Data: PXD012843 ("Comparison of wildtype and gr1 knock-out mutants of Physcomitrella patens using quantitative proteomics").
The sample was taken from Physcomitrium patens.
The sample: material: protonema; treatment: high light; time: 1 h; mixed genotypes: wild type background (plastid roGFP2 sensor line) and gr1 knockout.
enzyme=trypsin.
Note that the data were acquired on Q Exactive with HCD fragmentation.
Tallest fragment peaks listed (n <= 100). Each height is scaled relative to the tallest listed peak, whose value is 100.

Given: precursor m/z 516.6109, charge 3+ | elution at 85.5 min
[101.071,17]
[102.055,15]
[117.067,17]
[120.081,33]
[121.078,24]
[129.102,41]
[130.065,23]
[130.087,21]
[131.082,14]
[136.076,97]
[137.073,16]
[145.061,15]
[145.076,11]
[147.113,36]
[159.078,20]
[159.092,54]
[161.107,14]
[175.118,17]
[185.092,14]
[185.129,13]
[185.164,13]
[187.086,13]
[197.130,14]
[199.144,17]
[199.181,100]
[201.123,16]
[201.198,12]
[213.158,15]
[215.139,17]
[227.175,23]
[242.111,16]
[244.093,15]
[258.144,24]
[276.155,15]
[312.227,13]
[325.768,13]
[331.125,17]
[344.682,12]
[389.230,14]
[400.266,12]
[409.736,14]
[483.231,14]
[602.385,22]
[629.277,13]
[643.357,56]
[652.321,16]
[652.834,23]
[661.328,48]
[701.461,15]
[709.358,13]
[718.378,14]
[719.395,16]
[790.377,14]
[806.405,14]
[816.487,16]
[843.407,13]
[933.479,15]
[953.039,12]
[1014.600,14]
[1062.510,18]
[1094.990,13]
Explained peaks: y1 = 147.113, y2 = 276.155, y6 = 719.395, y7++ = 409.736, y8 = 933.479, y12++ = 661.328, b2 = 227.175, y1-H2O = 129.102, y1-NH3 = 130.087, y2-H2O = 258.144, y12-H2O++ = 652.321, y13-NH3++ = 709.358, a2 = 199.181, imm E = 102.055
Sequences that fit:
1. LLGTTEDVKSEVEK, 99%
Modified residues: none | Molecular formula: C66H114N16O26 | Calculated monoisotopic mass: 1546.8090 Da | Intensity explained: 31% | Protein match: tRNA-binding domain-containing protein (LOC112292310, A9SCW0) | Location: 50-63